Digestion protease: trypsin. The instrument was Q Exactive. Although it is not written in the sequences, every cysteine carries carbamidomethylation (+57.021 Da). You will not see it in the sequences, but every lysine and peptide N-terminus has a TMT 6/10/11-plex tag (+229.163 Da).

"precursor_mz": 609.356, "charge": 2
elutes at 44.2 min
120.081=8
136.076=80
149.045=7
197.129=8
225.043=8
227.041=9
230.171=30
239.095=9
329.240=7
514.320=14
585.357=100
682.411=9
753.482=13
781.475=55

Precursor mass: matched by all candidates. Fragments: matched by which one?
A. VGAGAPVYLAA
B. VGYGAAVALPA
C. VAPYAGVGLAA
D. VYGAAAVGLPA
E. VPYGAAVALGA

Option A. Matches (b and y ions) = 5 for A, 1 for B, 1 for C, 1 for D and 1 for E.

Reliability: confident
Fragment annotation: 136.076 (Imm-Y), 197.129 (int. PV), 230.171 (intact tag), 329.240 (b1), 514.320 (b4), 585.357 (b5), 682.411 (b6), 753.482 (a7), 781.475 (b7)